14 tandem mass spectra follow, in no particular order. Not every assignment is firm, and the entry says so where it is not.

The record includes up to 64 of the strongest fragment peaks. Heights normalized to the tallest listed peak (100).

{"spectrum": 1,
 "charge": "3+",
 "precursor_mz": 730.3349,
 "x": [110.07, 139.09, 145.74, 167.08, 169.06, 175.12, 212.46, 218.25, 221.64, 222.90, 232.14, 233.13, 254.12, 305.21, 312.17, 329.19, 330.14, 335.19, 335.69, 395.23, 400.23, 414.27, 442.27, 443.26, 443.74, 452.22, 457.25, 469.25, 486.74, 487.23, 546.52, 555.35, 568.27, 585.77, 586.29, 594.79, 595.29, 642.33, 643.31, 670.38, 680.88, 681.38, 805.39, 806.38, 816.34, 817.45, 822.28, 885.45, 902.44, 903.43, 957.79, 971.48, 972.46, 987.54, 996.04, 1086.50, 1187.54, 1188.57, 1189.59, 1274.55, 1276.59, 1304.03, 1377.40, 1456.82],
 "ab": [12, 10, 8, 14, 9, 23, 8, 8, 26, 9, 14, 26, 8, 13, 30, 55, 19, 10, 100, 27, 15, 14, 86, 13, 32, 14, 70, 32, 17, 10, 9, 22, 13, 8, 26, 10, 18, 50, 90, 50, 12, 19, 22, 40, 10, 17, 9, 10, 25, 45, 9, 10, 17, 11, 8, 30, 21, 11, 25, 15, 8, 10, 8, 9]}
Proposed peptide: [iTRAQ8plex]-HIDFS[Phospho]TNSPYGQ[Deamidated]GAPGR, probability 35%; alternatively [iTRAQ8plex]-HIDFS[Phospho]TNSPYGQGAPGR picked at isotope +1, probability 25%; alternatively [iTRAQ8plex]-HIDFS[Phospho]TN[Deamidated]SPYGQGAPGR, probability 25%; alternatively none of these, probability 15%
Observed mass: 2187.983 Da
Peak labels, assuming the first: {"110.07": "immonium H", "175.12": "y1", "221.64": "b1 2+", "232.14": "y2", "312.17": "y3-NH3", "329.19": "y3", "335.69": "b3 2+", "400.23": "y4", "414.27": "a1", "442.27": "b1", "443.74": "b5-H3PO4 2+", "452.22": "y9 2+", "457.25": "y5", "486.74": "y10-H2O 2+", "487.23": "y10-NH3 2+", "555.35": "b2", "586.29": "y6", "643.31": "y7", "670.38": "b3", "806.38": "y8", "817.45": "b4", "903.43": "y9", "972.46": "y10-H2O", "987.54": "b6-H3PO4", "1086.50": "y11-H2O", "1187.54": "y12-H2O", "1188.57": "b8-H3PO4", "1274.55": "y13-H3PO4"}

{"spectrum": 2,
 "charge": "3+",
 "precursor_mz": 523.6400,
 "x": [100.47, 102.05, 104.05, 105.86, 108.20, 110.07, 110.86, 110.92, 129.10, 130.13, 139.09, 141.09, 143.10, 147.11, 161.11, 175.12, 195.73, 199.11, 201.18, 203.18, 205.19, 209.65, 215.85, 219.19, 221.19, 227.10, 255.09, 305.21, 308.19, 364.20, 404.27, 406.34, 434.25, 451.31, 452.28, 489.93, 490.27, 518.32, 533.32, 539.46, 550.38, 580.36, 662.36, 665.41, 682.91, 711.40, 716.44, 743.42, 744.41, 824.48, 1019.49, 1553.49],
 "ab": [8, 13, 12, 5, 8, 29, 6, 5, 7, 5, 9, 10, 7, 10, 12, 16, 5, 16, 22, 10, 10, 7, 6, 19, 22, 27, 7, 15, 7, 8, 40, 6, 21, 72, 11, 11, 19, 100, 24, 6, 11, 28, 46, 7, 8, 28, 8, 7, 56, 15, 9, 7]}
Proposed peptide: [iTRAQ8plex]-VNPEIMEK[iTRAQ8plex] picked at isotope +1, probability 99%
Backbone bonds with an ion: 6 of 7
Observed mass: 1567.898 Da (M+1 peak)
Stretches of unproven order: P3-E4
Peak labels: {"102.05": "immonium E", "104.05": "immonium M", "305.21": "intact tag", "404.27": "b1", "451.31": "y1", "518.32": "b2", "580.36": "y2", "711.40": "y3", "744.41": "b4", "824.48": "y4"}

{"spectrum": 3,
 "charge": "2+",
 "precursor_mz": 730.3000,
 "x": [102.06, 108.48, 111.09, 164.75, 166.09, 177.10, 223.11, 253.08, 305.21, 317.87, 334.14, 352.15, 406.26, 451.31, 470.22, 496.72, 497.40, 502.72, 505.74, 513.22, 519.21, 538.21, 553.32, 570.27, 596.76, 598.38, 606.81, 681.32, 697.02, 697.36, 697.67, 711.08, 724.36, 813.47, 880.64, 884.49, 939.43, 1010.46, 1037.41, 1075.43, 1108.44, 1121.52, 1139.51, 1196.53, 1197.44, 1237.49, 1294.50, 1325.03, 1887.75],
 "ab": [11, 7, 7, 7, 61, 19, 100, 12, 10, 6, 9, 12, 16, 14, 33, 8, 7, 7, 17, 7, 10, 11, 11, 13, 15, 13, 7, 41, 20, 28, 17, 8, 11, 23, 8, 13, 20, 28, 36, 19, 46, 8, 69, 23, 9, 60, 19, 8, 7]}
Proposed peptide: [iTRAQ8plex]-TFS[Phospho]SDDAEGF, probability 50%; alternatively [iTRAQ8plex]-TFSS[Phospho]DDAEGF, probability 50%
Observed mass: 1458.585 Da
Peak labels, assuming the first: {"102.06": "immonium E", "166.09": "y1", "223.11": "y2", "305.21": "intact tag", "334.14": "y3-H2O", "352.15": "y3", "406.26": "b1", "538.21": "y5", "553.32": "b2", "939.43": "b6-H3PO4", "1010.46": "b7-H3PO4", "1037.41": "b6", "1108.44": "b7", "1139.51": "b8-H3PO4", "1196.53": "b9-H3PO4", "1237.49": "b8", "1294.50": "b9"}

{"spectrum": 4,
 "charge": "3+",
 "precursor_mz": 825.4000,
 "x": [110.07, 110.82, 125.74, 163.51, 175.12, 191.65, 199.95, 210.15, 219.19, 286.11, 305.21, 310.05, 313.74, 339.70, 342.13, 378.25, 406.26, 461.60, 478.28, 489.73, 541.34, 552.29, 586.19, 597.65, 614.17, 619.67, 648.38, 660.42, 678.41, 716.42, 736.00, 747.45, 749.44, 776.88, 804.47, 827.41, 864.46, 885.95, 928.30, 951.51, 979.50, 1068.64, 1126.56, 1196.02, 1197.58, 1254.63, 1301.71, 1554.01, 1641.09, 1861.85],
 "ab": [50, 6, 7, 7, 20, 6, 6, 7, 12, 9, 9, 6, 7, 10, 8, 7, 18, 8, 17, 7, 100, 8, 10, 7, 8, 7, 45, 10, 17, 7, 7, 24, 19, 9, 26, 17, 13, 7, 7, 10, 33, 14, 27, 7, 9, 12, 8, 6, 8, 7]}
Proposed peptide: [iTRAQ8plex]-TIQ[Deamidated]VGM[Oxidation]S[Phospho]TGAFDDAHPGIVR picked at isotope +1, probability 90%
Backbone bonds with an ion: 14 of 19
Observed mass: 2473.178 Da (M+1 peak)
Stretches of unproven order: I2-Q3, S7-T8, P16-V19
Peak labels: {"110.07": "immonium H", "175.12": "y1", "339.70": "y6 2+", "406.26": "b1", "541.34": "y5", "648.38": "b3", "678.41": "y6", "747.45": "b4", "749.44": "y7", "804.47": "b5", "864.46": "y8", "951.51": "b6", "979.50": "y9", "1126.56": "y10", "1197.58": "y11", "1254.63": "y12"}

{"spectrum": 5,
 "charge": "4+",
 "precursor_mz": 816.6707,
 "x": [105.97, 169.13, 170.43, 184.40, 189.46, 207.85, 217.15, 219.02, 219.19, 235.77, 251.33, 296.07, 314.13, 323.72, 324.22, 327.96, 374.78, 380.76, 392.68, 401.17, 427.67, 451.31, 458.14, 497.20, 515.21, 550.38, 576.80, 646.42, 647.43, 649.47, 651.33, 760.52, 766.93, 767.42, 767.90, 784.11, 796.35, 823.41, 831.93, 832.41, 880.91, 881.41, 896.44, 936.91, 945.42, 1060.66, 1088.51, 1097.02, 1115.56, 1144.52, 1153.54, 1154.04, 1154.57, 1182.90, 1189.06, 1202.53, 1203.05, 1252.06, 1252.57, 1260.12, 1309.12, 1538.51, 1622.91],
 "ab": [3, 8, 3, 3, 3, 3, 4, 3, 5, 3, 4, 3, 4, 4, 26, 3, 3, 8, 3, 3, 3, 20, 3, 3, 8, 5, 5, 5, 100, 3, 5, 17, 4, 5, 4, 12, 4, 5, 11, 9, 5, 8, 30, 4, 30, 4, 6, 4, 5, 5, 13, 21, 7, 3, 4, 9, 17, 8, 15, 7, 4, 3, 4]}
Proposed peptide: [iTRAQ8plex]-RVVSSGS[Phospho]LMETNDEPSESGGVIPVK[iTRAQ8plex] picked at isotope +1, probability 45%; alternatively [iTRAQ8plex]-RVVSS[Phospho]GSLMETNDEPSESGGVIPVK[iTRAQ8plex] picked at isotope +1, probability 20%; alternatively [iTRAQ8plex]-RVVS[Phospho]SGSLMETNDEPSESGGVIPVK[iTRAQ8plex] picked at isotope +1, probability 15%; alternatively [iTRAQ8plex]-RVVSSGSLMET[Phospho]NDEPSESGGVIPVK[iTRAQ8plex] picked at isotope +1, probability 10%
Observed mass: 3262.654 Da (M+1 peak)
Peak labels, assuming the first: {"314.13": "internal-EPS", "324.22": "y3 2+", "380.76": "y4 2+", "451.31": "y1", "515.21": "internal-PSESGG", "550.38": "y2", "576.80": "b8-H2O 2+", "647.43": "y3", "651.33": "b9 2+", "760.52": "y4", "831.93": "b13-H3PO4 2+", "880.91": "b13 2+", "881.41": "b13 2+ isotope", "896.44": "b14-H3PO4 2+", "936.91": "b14-NH3 2+", "945.42": "b14 2+", "1060.66": "y8", "1153.54": "b20-H3PO4 2+", "1154.04": "b20-H3PO4 2+ isotope", "1202.53": "b20 2+", "1203.05": "b20 2+ isotope", "1252.06": "b21 2+", "1252.57": "b21 2+ isotope"}

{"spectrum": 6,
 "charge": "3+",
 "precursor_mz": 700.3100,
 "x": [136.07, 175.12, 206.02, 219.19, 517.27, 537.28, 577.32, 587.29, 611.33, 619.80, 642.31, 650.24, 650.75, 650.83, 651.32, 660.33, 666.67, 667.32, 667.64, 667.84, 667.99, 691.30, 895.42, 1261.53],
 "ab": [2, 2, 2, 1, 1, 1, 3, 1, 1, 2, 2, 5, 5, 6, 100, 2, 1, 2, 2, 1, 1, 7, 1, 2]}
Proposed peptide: [iTRAQ8plex]-TDGDTTYEQVS[Phospho]PSASR picked at isotope +1, probability 30%; alternatively [iTRAQ8plex]-TDGDTTY[Phospho]EQVSPSASR picked at isotope +1, probability 25%; alternatively none of these, probability 45%
Observed mass: 2097.908 Da (M+1 peak)
Peak labels, assuming the first: {"136.07": "immonium Y", "175.12": "y1", "517.27": "y5", "667.32": "prec-H3PO4 3+", "895.42": "b6"}

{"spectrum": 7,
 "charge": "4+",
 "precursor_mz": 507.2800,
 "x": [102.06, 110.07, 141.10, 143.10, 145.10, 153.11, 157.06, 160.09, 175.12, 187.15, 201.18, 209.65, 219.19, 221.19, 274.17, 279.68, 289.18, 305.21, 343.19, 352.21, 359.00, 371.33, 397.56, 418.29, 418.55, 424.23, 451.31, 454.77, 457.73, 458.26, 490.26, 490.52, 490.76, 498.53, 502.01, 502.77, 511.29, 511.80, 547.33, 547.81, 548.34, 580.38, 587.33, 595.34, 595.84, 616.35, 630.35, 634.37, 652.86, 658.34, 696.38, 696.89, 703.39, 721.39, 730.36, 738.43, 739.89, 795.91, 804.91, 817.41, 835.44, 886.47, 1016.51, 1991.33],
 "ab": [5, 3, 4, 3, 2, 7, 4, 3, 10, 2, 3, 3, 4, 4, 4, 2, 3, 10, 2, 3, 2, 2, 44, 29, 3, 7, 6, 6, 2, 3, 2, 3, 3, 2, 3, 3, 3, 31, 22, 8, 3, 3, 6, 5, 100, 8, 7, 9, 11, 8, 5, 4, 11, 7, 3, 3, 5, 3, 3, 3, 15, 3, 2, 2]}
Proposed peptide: [iTRAQ8plex]-LESSNPANSVK[iTRAQ8plex]DR picked at isotope +1, probability 99%
Backbone bonds with an ion: 8 of 12
Observed mass: 2025.091 Da (M+1 peak)
Stretches of unproven order: P6-A7, S9-D12
Peak labels: {"102.06": "immonium E", "175.12": "y1", "305.21": "intact tag", "397.56": "y8 3+", "418.29": "b1", "454.77": "y5 2+", "502.77": "prec-NH3 4+", "511.80": "y6 2+", "547.33": "b2", "587.33": "y8-NH3 2+", "595.84": "y8 2+", "616.35": "b3-H2O", "634.37": "b3", "652.86": "y9 2+", "696.38": "y10 2+", "703.39": "b4-H2O", "721.39": "b4", "739.89": "y11 2+", "795.91": "y12-NH3 2+", "835.44": "b5"}

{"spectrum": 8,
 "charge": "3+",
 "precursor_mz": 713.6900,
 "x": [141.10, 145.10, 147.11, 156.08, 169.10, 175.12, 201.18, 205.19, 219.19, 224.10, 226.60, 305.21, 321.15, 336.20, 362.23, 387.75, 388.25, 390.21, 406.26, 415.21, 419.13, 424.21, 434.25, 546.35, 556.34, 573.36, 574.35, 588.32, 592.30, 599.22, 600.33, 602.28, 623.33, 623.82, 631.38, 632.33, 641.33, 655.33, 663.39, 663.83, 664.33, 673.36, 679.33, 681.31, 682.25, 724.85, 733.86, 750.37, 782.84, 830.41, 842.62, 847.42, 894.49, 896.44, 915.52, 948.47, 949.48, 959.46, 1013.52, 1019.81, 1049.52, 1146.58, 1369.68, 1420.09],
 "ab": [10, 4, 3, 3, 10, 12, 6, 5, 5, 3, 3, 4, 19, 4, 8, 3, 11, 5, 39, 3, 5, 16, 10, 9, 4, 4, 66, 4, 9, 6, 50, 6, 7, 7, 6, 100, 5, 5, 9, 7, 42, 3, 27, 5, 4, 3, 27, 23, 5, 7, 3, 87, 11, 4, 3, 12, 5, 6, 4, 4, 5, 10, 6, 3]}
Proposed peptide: [iTRAQ8plex]-TPAPPGS[Phospho]PTTPASSSTAAR picked at isotope +1, probability 99%
Backbone bonds with an ion: 10 of 18
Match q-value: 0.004
Observed mass: 2138.048 Da (M+1 peak)
Stretches of unproven order: P2-A3, P4-S7, S14-A18
Peak labels: {"141.10": "internal-PA-CO", "169.10": "internal-PA", "175.12": "y1", "305.21": "intact tag", "406.26": "b1", "415.21": "y9-H2O 2+", "419.13": "internal-PPGS[Phospho]", "424.21": "y9 2+", "546.35": "a3", "556.34": "b3-H2O", "574.35": "b3", "592.30": "y6", "679.33": "y7", "733.86": "y16-H3PO4 2+", "750.37": "y8", "782.84": "y16 2+", "847.42": "y9", "894.49": "b7-H3PO4", "948.47": "y10", "1049.52": "y11", "1146.58": "y12"}

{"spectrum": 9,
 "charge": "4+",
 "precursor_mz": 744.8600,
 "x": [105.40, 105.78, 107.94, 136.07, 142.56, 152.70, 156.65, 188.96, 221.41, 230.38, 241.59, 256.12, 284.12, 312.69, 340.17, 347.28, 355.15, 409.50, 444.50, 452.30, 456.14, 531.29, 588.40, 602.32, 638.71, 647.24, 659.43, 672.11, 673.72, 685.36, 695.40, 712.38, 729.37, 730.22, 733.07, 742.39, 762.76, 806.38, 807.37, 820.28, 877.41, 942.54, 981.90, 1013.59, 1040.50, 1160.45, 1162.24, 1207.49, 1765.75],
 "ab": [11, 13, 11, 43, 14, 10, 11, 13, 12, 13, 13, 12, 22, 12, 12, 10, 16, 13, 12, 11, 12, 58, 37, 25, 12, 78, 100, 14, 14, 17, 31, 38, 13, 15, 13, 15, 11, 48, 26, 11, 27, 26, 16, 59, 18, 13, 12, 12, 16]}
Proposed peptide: [iTRAQ8plex]-LGLAPGQ[Deamidated]APASPSGASTS[Phospho]YAGM[Oxidation]APTSAR picked at isotope +1, probability 75%; alternatively [iTRAQ8plex]-LGLAPGQAPASPSGASTSY[Phospho]AGM[Oxidation]APTSAR picked at isotope +2, probability 15%
Observed mass: 2975.411 Da (M+1 peak)
Peak labels, assuming the first: {"136.07": "immonium Y", "284.12": "internal-PGQ[Deamidated]", "531.29": "y5", "588.40": "b3", "602.32": "y6", "659.43": "b4", "685.36": "y7-CH4SO", "742.39": "y8-CH4SO", "806.38": "y8", "877.41": "y9", "942.54": "b7", "981.90": "y20 2+", "1013.59": "b8", "1040.50": "y10", "1207.49": "y11"}

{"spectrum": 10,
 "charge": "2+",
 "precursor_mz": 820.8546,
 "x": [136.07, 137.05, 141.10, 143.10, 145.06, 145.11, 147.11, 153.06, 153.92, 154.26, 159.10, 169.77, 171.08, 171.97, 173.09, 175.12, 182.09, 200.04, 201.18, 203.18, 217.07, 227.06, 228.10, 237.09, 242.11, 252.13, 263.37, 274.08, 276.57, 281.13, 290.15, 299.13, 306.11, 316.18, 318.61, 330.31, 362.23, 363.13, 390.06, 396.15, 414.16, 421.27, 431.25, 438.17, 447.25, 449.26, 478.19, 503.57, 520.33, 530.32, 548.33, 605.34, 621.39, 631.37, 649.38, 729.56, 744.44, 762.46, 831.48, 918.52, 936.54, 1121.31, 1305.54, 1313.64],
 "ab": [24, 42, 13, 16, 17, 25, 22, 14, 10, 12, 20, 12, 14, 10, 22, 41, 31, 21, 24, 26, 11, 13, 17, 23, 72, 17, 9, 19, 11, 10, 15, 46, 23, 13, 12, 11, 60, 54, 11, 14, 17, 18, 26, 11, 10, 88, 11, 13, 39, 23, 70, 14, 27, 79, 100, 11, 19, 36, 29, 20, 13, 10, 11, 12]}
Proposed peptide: [iTRAQ8plex]-GSVTLS[Phospho]SQDGSM[Oxidation]A picked at isotope +1, probability 40%; alternatively [iTRAQ8plex]-GSVTLSS[Phospho]QDGSM[Oxidation]A picked at isotope +1, probability 25%; alternatively [iTRAQ8plex]-GSVTLSSQDGS[Phospho]M[Oxidation]A picked at isotope +1, probability 25%
Observed mass: 1639.695 Da (M+1 peak)
Peak labels, assuming the first: {"145.06": "internal-GS", "173.09": "y2-CH4SO", "237.09": "y2", "362.23": "b1", "363.13": "y4-H2O", "421.27": "a2", "431.25": "b2-H2O", "449.26": "b2", "520.33": "a3", "530.32": "b3-H2O", "548.33": "b3", "631.37": "b4-H2O", "649.38": "b4", "762.46": "b5", "831.48": "b6-H3PO4", "918.52": "b7-H3PO4"}

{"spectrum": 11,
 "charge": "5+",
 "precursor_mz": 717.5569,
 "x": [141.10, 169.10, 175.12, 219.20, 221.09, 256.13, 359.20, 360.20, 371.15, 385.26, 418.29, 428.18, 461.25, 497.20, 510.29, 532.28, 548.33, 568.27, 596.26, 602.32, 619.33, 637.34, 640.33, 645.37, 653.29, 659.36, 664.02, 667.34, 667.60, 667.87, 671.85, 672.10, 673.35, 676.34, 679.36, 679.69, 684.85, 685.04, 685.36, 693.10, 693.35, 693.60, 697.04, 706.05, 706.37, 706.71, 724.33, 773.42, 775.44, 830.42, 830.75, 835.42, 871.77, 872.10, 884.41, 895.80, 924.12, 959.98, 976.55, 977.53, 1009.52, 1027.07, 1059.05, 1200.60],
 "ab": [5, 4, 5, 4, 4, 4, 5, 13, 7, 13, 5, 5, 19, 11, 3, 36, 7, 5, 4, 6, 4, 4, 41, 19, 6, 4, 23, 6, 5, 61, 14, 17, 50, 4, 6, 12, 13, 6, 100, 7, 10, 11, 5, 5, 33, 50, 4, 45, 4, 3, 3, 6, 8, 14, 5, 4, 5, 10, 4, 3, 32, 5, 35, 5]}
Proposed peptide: [iTRAQ8plex]-SK[iTRAQ8plex]RDPATYM[Oxidation]EDVVPASDGS[Phospho]VGALATGGAR picked at isotope +1, probability 45%; alternatively [iTRAQ8plex]-SK[iTRAQ8plex]RDPATYM[Oxidation]EDVVPAS[Phospho]DGSVGALATGGAR picked at isotope +1, probability 40%
Observed mass: 3582.748 Da (M+1 peak)
Peak labels, assuming the first: {"141.10": "internal-PA-CO", "169.10": "internal-PA", "175.12": "y1", "256.13": "internal-PAS", "360.20": "y4", "371.15": "internal-PASD", "428.18": "internal-PASDG", "461.25": "y5", "532.28": "y6", "548.33": "b4 2+", "640.33": "b11 3+", "645.37": "y7", "673.35": "b12 3+", "684.85": "y16-H3PO4 2+", "706.37": "b13 3+", "706.71": "b13 3+ isotope", "773.42": "y9", "959.98": "b11 2+", "1009.52": "b12 2+", "1059.05": "b13 2+", "1200.60": "y14-H3PO4"}

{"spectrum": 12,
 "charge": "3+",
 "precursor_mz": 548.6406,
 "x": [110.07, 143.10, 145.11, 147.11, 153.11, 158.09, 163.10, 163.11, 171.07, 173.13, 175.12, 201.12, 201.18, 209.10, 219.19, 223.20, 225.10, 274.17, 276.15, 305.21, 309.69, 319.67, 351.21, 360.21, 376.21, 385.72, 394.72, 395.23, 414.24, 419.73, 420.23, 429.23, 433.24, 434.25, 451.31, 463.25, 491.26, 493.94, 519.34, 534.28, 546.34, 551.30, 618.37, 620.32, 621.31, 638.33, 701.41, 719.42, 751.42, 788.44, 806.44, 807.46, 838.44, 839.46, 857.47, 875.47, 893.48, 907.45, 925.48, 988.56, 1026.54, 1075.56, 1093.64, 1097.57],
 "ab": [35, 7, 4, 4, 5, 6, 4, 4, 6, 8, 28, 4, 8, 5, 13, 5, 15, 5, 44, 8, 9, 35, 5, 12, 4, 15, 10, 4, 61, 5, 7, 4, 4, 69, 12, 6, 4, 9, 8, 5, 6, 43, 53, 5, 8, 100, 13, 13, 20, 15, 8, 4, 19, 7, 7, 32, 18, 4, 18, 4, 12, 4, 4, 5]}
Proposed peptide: [iTRAQ8plex]-ELATSSISHAS[Dehydrated]VR, probability 85%; alternatively none of these, probability 15%
Backbone bonds with an ion: 10 of 12
Observed mass: 1642.900 Da
Stretches of unproven order: A10-V12
Peak labels: {"110.07": "immonium H", "158.09": "y1-NH3", "173.13": "internal-SI-CO", "175.12": "y1", "201.12": "internal-SI", "209.10": "internal-HA", "225.10": "internal-SH", "276.15": "y5 2+", "305.21": "intact tag", "319.67": "y6 2+", "376.21": "y7 2+", "414.24": "y4", "419.73": "y8 2+", "434.25": "b1", "463.25": "y9 2+", "519.34": "a2", "534.28": "y5-NH3", "551.30": "y5", "618.37": "b3", "620.32": "y6-H2O", "621.31": "y6-NH3", "638.33": "y6", "701.41": "b4-H2O", "719.42": "b4", "751.42": "y7", "788.44": "b5-H2O", "806.44": "b5", "838.44": "y8", "875.47": "b6-H2O", "893.48": "b6", "925.48": "y9", "988.56": "b7-H2O", "1026.54": "y10", "1097.57": "y11"}

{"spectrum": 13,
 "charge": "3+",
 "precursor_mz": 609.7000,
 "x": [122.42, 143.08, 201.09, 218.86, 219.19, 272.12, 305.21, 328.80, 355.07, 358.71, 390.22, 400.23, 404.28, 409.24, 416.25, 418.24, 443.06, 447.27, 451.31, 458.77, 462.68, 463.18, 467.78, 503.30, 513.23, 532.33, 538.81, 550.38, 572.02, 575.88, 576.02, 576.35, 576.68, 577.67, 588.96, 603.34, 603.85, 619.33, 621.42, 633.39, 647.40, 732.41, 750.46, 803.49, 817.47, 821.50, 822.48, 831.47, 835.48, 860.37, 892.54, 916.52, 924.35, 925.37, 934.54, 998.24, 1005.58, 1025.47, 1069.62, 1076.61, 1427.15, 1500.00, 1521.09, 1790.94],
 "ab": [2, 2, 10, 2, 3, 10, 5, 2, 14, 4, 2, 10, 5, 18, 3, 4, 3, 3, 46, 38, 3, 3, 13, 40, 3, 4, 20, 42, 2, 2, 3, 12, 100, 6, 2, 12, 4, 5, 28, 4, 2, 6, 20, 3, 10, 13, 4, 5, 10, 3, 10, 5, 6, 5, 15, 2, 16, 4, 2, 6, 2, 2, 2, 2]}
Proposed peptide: [iTRAQ8plex]-VQTTTVAAEAVK[iTRAQ8plex] picked at isotope +1, probability 99%
Backbone bonds with an ion: 10 of 11
Observed mass: 1826.078 Da (M+1 peak)
Stretches of unproven order: none
Peak labels: {"272.12": "internal-AAE", "305.21": "intact tag", "404.28": "b1", "451.31": "y1", "532.33": "b2", "550.38": "y2", "621.42": "y3", "633.39": "b3", "750.46": "y4", "803.49": "y5-H2O", "817.47": "b5-H2O", "821.50": "y5", "835.48": "b5", "892.54": "y6", "916.52": "b6-H2O", "934.54": "b6", "1005.58": "b7", "1076.61": "b8"}

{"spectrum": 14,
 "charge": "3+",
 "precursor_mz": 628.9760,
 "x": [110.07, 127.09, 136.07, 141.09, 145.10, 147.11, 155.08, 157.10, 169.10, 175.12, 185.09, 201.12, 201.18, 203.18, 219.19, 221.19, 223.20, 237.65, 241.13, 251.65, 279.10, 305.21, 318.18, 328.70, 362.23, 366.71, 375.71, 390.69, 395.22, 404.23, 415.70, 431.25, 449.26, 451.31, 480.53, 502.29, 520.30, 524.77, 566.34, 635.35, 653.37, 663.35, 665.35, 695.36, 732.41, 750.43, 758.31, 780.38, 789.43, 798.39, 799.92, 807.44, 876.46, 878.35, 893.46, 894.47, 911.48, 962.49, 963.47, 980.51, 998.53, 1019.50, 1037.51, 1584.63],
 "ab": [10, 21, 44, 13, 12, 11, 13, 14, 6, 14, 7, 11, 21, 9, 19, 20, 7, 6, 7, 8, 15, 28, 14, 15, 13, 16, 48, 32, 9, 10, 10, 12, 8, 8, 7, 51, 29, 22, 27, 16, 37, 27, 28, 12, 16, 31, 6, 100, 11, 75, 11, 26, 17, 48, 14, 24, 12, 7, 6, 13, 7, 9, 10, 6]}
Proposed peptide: [iTRAQ8plex]-GS[Phospho]AYDLSGPSK[iTRAQ8plex]D, probability 99%
Backbone bonds with an ion: 7 of 11
Observed mass: 1883.906 Da
Stretches of unproven order: S2-D5, K11-D12
Peak labels: {"127.09": "internal-GP-CO", "136.07": "immonium Y", "155.08": "internal-GP", "157.10": "internal-PS-CO", "185.09": "internal-PS", "279.10": "internal-YD", "305.21": "intact tag", "318.18": "y3-H2O 2+", "362.23": "b1", "366.71": "y4-H2O 2+", "375.71": "y4 2+", "395.22": "y5-H2O 2+", "404.23": "y5 2+", "431.25": "b2-H3PO4", "502.29": "b3-H3PO4", "566.34": "y2", "635.35": "y3-H2O", "653.37": "y3", "665.35": "b4-H3PO4", "732.41": "y4-H2O", "750.43": "y4", "780.38": "b5-H3PO4", "789.43": "y5-H2O", "807.44": "y5", "876.46": "y6-H2O", "878.35": "b5", "893.46": "b6-H3PO4", "894.47": "y6", "1037.51": "b8-H3PO4"}

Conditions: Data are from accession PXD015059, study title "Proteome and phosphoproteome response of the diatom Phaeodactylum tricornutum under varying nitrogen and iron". In terms of species, the sample is from Phaeodactylum tricornutum. For digestion, trypsin was used. The instrument was LTQ Orbitrap Velos.